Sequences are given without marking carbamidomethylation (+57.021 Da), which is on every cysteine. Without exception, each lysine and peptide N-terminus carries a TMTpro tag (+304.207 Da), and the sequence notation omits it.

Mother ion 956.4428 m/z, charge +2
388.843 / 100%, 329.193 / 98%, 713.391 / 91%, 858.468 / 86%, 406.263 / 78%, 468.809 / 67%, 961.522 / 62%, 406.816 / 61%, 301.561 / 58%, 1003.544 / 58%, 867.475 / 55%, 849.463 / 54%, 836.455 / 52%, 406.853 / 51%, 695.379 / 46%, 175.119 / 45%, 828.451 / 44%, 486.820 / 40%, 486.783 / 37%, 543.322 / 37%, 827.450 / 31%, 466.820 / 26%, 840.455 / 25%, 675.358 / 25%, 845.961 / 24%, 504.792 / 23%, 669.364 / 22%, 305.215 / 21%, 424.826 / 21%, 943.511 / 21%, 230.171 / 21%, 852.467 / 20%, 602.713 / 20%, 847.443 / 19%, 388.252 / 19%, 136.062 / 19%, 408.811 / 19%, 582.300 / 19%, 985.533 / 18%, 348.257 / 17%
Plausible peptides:
1) THTS(+79.97)PPRAPSS(+79.97)PGR [80%]
2) THTS(+79.97)PPRAPS(+79.97)SPGR [5%]
Localization is not certain.
Source protein: Hepatic and glial cell adhesion molecule (Hepacam, Q640R3)
Residues: 376-389
Fragment annotation, assuming the first:
y3 329.19
b4-98 713.39
b1 406.26
y10-98 1003.54
y1 175.12
b2 543.32
intact tag 305.22
y6-98 582.30

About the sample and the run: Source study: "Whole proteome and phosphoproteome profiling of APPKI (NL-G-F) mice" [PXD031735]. This sample is of Mus musculus origin. Sample conditions: material: brain. Digestion: trypsin. Spectra were recorded on Q Exactive HF using HCD fragmentation.